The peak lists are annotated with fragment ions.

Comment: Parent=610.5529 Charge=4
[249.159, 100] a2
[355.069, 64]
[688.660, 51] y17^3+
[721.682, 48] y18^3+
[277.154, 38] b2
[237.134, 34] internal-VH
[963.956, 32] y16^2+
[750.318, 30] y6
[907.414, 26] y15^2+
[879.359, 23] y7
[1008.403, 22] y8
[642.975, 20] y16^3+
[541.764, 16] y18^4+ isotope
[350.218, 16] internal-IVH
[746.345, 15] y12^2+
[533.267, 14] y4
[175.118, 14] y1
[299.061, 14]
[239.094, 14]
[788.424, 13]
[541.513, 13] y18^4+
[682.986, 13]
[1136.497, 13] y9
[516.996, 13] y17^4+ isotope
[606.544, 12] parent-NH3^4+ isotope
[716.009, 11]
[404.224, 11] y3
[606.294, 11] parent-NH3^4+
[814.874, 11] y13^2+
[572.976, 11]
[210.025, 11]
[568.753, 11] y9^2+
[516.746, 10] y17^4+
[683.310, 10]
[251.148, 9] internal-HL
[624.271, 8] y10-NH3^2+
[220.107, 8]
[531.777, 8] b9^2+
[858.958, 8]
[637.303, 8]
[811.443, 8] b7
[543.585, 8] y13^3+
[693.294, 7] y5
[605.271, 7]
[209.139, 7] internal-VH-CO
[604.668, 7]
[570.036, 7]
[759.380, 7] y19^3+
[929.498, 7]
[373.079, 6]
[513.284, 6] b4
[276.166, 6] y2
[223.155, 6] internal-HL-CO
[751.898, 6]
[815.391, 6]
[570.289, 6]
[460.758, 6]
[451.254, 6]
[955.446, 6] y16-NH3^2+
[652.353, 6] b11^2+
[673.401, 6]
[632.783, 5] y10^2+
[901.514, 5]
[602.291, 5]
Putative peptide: YIVHLGQHNLQKEEGC[+57.0215]EQTR [99%]
PTMs: carbamidomethylation on C16; Formula: C103H163N33O34S; Mass error: +2.6 ppm; Protein: Kallikrein-11 (KLK11, Q9UBX7); Protein positions: 100-119; Precursor neutral mass: 2438.182 Da; Order not fixed by the main ion series: G6-Q7

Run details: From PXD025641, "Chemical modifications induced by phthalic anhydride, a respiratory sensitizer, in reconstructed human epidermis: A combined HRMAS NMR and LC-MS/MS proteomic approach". The biological material was derived from Homo sapiens. The sample: material: reconstructed human epidermis. For digestion, trypsin was used. MS used: Q Exactive HF.